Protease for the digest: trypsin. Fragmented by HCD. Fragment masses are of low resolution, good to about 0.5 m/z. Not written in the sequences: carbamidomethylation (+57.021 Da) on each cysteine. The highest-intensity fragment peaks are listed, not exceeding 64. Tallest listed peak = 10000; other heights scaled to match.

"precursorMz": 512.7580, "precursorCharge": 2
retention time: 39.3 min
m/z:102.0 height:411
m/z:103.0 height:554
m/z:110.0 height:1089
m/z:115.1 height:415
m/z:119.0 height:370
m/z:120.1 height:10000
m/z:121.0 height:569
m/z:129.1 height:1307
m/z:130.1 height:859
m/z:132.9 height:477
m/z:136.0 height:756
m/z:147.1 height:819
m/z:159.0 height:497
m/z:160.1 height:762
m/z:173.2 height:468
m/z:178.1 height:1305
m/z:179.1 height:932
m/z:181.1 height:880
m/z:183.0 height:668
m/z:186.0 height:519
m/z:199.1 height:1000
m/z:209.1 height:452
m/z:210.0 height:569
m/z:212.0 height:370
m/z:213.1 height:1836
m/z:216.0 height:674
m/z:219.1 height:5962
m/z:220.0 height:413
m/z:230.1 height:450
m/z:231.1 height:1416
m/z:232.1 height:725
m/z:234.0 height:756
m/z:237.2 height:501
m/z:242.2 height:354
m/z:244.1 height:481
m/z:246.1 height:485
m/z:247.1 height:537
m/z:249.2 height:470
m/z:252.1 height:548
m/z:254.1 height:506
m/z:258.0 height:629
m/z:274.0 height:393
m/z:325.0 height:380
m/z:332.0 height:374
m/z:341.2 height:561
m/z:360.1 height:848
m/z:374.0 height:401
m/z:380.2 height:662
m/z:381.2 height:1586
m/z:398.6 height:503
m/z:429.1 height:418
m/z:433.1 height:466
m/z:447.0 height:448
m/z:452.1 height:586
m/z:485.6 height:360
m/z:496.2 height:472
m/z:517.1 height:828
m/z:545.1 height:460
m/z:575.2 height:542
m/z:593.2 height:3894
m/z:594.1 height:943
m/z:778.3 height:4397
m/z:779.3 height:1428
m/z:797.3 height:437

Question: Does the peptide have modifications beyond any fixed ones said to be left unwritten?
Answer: No, there is none to report.

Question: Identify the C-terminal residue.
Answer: Lysine, K.

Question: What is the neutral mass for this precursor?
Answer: In daltons, 1023.501, from (m/z − 1.00728) × 2.

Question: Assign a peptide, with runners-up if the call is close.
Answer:
- FVGGAPDFSK: near certain

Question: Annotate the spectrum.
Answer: y1-H2O 129.1 | y1 147.1 | a2 219.1 | y2 234.0 | b2 247.1 | y3 381.2 | y4 496.2 | y5-H2O 575.2 | y5 593.2 | y5 isotope 594.1 | y8 778.3 | y8 isotope 779.3

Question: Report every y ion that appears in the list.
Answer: y1, y2, y3, y4, y5 and y8.

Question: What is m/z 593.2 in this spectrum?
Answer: The m/z 593.2 peak is y5, meaning the last 5 residues (PDFSK), charge 1+.

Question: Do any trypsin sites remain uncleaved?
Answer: No missed cleavages.

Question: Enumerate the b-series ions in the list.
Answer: b2.